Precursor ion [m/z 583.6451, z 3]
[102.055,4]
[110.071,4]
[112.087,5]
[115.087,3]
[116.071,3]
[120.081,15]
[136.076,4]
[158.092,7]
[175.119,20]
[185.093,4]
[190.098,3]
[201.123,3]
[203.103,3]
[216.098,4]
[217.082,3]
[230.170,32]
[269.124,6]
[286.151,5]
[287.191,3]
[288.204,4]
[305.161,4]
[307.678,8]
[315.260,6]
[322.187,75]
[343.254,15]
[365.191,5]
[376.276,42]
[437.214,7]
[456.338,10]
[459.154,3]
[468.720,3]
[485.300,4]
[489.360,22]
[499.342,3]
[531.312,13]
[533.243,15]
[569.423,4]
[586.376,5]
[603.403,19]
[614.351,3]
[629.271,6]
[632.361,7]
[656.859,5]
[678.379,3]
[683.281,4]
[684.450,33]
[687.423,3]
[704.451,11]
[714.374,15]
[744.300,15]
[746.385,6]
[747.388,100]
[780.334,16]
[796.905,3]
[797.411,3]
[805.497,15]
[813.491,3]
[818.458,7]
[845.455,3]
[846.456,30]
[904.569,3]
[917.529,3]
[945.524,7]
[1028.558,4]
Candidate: (+229.16)-LLLDERPMDDFR (99%)
Modifications: a TMT 6/10/11-plex tag on the N-terminus; Chemical formula: C74[13C]4H126N19[15N]O23S; Theoretical neutral mass: 1747.9130 Da; Mass error: +0.3 ppm; Explained intensity: 43%; Bonds covered: 10 of 11; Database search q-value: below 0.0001; Protein's organism: Rattus norvegicus; Measured neutral mass: 1747.913 Da
Fragment ions:
mz,ion
102.055,imm E
112.087,imm R-NH3
120.081,imm F
158.092,y1-NH3
175.119,y1
230.170,cleaved tag
305.161,y2-NH3
315.260,a1
322.187,y2
343.254,b1
437.214,y3
456.338,b2
459.154,internal-PMDD
468.720,y7 2+
485.300,b6 2+
533.243,y8 2+
569.423,b3
656.859,b9 2+
683.281,y5
684.450,b4
714.374,b10 2+
780.334,y6
813.491,b5

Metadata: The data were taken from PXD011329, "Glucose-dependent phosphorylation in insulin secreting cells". The sample material stems from Rattus norvegicus. The protease used was trypsin. The measurements were made on LTQ Orbitrap Elite.